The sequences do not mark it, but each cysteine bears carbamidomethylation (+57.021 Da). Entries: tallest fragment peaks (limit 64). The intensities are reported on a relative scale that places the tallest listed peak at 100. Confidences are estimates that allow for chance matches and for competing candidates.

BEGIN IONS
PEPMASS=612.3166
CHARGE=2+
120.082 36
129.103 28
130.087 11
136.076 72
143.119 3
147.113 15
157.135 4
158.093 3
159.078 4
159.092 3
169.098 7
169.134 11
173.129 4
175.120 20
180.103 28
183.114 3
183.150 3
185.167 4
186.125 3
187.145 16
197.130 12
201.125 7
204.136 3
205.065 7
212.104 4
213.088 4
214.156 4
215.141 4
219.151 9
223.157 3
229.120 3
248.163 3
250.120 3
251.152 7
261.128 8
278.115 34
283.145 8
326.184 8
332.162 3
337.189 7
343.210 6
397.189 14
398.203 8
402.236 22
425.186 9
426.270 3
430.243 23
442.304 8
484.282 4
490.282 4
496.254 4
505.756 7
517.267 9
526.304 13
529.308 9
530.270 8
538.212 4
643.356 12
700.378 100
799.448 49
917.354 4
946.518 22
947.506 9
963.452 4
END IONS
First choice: GGYFVGNVSPAR, probability 99%
Modified residues: none | Formula: C55H82N16O16 | Order taken from the database: G1-Y3, P10-A11
Annotation:
y1: 175.120
y3: 343.210
y4: 430.243
y5: 529.308
y6: 643.356
y7: 700.378
y8: 799.448
y9: 946.518
b3: 278.115
b4: 425.186
y1-NH3: 158.093
y3-NH3: 326.184
a3: 250.120
a4: 397.189
int PA: 169.098
int NVSP: 398.203
F immonium: 120.082
Y immonium: 136.076

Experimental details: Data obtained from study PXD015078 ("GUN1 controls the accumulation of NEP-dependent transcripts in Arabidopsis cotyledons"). Source organism: Arabidopsis thaliana. Protease used: trypsin. Instrument = Q Exactive.